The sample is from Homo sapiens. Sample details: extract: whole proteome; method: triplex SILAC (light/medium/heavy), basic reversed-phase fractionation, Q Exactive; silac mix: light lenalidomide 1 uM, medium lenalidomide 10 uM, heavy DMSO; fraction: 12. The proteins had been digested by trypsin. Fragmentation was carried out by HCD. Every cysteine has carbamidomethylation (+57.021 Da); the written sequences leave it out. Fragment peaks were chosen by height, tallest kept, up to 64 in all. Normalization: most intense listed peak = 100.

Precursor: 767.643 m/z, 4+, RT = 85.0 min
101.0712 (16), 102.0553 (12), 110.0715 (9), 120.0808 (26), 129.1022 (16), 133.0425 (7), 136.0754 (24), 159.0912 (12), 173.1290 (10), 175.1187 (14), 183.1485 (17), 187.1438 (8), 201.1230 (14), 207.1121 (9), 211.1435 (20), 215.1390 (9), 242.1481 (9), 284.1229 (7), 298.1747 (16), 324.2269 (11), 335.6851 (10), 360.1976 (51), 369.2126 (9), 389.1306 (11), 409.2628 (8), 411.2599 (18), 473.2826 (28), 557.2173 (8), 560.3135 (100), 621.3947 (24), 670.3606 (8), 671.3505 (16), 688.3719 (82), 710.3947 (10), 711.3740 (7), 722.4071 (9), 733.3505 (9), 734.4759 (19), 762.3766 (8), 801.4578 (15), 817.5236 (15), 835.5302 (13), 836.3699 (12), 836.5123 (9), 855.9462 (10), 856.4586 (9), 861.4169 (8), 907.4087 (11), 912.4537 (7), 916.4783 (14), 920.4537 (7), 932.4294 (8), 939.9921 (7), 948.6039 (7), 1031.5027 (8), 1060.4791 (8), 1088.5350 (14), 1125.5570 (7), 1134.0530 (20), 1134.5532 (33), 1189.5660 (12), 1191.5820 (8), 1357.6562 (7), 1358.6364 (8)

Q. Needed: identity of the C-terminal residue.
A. Arginine, symbol R.

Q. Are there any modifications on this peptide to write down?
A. Nope.

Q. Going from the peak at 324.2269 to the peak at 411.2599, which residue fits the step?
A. The spacing of 87.0330 matches serine (S), whose residue mass is 87.0320.

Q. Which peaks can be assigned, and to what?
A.
mz,ion
101.0712,Imm-Q
102.0553,Imm-E
133.0425,Imm-C(cam)
173.1290,internal LS-CO
175.1187,y1
183.1485,a2
187.1438,internal IT-CO
201.1230,internal LS
211.1435,b2
215.1390,internal IT
242.1481,internal LQ
298.1747,internal PLS
324.2269,b3
335.6851,y6-H2O++
360.1976,y3
389.1306,internal TGDD
411.2599,b4
473.2826,y4
557.2173,internal PATGDD
560.3135,y5
621.3947,b6
670.3606,y6-H2O
671.3505,y6-NH3
688.3719,y6
734.4759,b7
801.4578,y7
817.5236,b8-H2O
835.5302,b8
855.9462,b15++
916.4783,y8
939.9921,b17++
948.6039,b9
1031.5027,y9
1060.4791,y19++
1088.5350,y10
1125.5570,b21-NH3++
1134.0530,b21++
1134.5532,b21++ 13C
1189.5660,y11
1357.6562,y13

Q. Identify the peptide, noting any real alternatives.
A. LPLSPIITLEEDTKCPATGDDLQSLGQR - 98%